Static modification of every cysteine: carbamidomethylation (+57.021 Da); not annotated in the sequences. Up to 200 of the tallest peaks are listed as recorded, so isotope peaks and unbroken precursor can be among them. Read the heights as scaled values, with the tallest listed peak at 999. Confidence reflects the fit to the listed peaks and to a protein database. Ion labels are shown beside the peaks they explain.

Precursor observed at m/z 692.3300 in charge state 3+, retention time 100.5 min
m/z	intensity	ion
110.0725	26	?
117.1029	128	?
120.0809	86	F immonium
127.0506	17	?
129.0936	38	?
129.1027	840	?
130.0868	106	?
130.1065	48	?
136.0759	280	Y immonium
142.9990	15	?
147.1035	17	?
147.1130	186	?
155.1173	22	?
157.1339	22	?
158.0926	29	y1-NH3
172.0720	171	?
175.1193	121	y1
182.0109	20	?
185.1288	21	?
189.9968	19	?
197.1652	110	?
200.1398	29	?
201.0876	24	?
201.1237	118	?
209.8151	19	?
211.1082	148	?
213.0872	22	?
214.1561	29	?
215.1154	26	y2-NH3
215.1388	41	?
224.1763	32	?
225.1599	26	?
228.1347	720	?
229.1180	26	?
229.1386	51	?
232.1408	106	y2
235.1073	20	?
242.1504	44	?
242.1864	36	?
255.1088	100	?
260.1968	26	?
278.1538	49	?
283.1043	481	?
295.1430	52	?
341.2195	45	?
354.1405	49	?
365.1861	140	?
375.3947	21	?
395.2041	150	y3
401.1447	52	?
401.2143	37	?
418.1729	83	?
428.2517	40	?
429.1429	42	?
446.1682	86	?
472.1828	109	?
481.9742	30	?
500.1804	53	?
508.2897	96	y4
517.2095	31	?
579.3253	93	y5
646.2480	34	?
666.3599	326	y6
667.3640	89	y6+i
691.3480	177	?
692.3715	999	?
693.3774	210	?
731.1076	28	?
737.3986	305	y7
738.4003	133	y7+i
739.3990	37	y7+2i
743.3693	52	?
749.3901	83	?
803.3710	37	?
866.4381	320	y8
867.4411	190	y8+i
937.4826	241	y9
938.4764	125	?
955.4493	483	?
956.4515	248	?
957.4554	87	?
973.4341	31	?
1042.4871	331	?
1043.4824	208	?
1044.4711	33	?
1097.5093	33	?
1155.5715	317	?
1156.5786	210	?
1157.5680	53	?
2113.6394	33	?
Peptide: (+42.01)-NESFRNGQYAEASALYGR 0.90
Chemical formula: C89H131N27O31
Calculated monoisotopic mass: 2073.9504 Da
Error: +8.5 ppm
Share of listed intensity explained: 24%
Protein: Mitochondrial import receptor subunit TOM34 (TOMM34, Q15785)
Residues: 17-34
Measured neutral mass: 2073.968 Da
Stretches of unproven order: N1-Y9

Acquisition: Sample origin: Homo sapiens. Experimental condition: strain: HEK293T; material: cells; method: Q Exactive, data-dependent MS/MS. Fragmentation | HCD.